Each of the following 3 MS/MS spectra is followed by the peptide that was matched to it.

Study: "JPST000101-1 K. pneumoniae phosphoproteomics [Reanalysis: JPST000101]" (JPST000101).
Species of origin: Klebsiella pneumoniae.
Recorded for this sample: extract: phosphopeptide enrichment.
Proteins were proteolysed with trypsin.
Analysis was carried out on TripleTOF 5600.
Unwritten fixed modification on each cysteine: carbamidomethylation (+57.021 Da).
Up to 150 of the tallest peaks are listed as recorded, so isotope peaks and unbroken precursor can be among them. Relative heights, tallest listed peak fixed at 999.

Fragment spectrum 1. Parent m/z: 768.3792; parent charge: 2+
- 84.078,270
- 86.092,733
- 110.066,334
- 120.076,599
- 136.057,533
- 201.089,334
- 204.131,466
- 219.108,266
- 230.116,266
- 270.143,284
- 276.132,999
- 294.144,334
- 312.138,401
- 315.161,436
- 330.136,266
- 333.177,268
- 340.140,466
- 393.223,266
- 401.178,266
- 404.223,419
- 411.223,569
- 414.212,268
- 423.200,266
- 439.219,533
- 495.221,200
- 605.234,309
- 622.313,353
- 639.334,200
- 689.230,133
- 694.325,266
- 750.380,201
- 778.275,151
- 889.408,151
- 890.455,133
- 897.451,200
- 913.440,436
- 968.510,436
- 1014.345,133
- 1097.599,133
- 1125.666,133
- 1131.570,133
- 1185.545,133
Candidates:
#1 (pyro)-QDLVEAFQFAAEGK (prob. 90%)
Elemental formula: C70H102N16O23
Peaks accounted for: 204.131 y2+, 333.177 y3+, 622.313 y6+, 750.380 y7+, 897.451 y8+, 439.219 b4+, 1185.545 b11-H2O+, 411.223 a4+

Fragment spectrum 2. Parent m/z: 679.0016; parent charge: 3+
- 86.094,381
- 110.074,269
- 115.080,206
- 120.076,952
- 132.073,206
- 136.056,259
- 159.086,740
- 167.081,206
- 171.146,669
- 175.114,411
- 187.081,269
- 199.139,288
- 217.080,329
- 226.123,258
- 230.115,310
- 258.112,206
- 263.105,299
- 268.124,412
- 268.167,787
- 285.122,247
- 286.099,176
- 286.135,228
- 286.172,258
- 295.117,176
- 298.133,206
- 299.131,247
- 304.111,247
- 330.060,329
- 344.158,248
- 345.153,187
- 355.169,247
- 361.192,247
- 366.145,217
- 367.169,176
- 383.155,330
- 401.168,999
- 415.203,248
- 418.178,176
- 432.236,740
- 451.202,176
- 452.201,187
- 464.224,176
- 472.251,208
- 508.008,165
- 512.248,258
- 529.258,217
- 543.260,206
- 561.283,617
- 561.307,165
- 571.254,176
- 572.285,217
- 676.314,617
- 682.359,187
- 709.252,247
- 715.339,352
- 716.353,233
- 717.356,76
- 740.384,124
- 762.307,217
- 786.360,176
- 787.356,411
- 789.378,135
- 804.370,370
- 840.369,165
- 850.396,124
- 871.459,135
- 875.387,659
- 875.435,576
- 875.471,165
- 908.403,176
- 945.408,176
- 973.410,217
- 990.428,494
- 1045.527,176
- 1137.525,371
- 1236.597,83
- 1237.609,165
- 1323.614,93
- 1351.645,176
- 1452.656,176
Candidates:
#1 VVSLPSTDVFDAQDEAWR (prob. 99%)
Elemental formula: C90H135N23O31
Peaks accounted for: 361.192 y2+, 432.236 y3+, 561.283 y4+, 676.314 y5+, 804.370 y6+, 875.387 y7+, 990.428 y8+, 1452.656 y12+, 286.172 b3+, 415.203 y3-NH3+, 543.260 y4-H2O+, 786.360 y6-H2O+, 973.410 y8-NH3+, 268.167 b3-H2O+, 401.168 internal PSTD, 86.094 imm. L/I

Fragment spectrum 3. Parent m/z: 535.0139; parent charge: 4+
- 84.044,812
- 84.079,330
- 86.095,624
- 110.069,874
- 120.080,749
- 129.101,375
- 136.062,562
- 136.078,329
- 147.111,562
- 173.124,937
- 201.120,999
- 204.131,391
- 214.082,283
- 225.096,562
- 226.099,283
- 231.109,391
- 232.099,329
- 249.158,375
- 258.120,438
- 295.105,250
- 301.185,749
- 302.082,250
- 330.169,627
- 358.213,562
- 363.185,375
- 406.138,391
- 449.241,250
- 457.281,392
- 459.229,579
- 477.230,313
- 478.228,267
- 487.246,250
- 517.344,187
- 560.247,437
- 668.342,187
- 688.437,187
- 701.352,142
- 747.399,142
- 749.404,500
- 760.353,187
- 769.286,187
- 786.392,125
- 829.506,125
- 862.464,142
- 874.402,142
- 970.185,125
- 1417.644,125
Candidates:
#1 TVEFM(ox)AAEGVSHLYEVGPGK (prob. 90%)
Elemental formula: C95H145N23O31S
Peaks accounted for: 147.111 y1+, 204.131 y2+, 301.185 y3+, 358.213 y4+, 457.281 y5+, 862.464 y8+, 201.120 b2+, 330.169 b3+, 477.230 b4+, 129.101 y1-H2O+, 459.229 b4-H2O+, 225.096 internal SH, 84.044 imm. E-H2O, 84.079 imm. K-NH3, 86.095 imm. L/I, 110.069 imm. H, 120.080 imm. F, 136.078 imm. Y